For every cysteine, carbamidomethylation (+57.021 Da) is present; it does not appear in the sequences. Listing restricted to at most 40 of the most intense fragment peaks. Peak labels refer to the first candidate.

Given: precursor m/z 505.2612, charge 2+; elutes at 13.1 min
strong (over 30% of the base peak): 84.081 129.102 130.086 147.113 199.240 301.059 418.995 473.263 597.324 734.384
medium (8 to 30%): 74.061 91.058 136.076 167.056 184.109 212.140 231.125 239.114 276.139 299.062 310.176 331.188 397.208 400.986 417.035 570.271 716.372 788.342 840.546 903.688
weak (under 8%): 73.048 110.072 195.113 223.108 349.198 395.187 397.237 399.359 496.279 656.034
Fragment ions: Imm-T (74.061) | Imm-K-17 (84.081) | Imm-H (110.072) | y1-18 (129.102) | y1-17 (130.086) | Imm-Y (136.076) | y1 (147.113) | b2-64 (212.140) | b2 (276.139) | y2 (310.176) | b3-64 (349.198) | b3-18 (395.187) | y3 (397.208) | p-64^2+ (473.263) | y4 (496.279) | y5 (597.324) | y6-18 (716.372) | y6 (734.384)
Possible peptides:
#1 M(+15.99)KHTVSYK - 0.99
Chemical formula: C44H72N12O13S | Monoisotopic mass: 1008.5063 Da | Precursor error: +1.6 ppm | Explained intensity: 61% | Cleavages seen: 6 of 7 | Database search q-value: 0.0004 | Measured neutral mass: 1008.508 Da

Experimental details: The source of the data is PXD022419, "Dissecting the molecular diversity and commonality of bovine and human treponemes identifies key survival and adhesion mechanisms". Recorded for this sample: organism: Treponema phagedenis; material: cell pellet. The protease here was trypsin. Data acquired on Q Exactive.